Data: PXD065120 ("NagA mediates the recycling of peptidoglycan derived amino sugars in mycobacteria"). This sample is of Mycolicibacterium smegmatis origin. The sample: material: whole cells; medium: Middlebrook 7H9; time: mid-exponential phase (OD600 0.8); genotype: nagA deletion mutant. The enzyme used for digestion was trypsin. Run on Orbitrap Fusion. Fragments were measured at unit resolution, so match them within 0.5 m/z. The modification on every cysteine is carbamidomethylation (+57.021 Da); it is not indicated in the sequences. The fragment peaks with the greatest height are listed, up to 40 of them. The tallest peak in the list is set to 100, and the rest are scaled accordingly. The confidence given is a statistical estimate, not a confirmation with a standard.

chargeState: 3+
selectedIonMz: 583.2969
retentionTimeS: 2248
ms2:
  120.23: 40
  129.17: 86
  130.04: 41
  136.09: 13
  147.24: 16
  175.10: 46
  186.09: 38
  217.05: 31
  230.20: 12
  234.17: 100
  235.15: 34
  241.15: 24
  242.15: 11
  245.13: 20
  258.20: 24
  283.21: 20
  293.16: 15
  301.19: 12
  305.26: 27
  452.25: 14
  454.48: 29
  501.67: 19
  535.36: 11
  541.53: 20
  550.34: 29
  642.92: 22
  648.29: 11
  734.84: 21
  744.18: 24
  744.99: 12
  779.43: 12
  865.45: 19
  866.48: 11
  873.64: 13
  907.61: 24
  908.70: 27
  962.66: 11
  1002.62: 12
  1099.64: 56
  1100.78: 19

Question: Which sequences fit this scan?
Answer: NFSDGKPHSVNIFGTK
P(correct): 99%

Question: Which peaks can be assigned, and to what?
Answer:
147.24 → y1
305.26 → y3
452.25 → y4
283.21 → y5++
865.45 → y8
1002.62 → y9
501.67 → y9++
1099.64 → y10
550.34 → y10++
642.92 → y12++
744.18 → y14++
175.10 → b3++
535.36 → b10++
129.17 → y1-H2O
230.20 → y2-H2O
541.53 → y10-H2O++
245.13 → b2-NH3
234.17 → a2
120.23 → immonium F
866.48 → y8 isotope
1100.78 → y10 isotope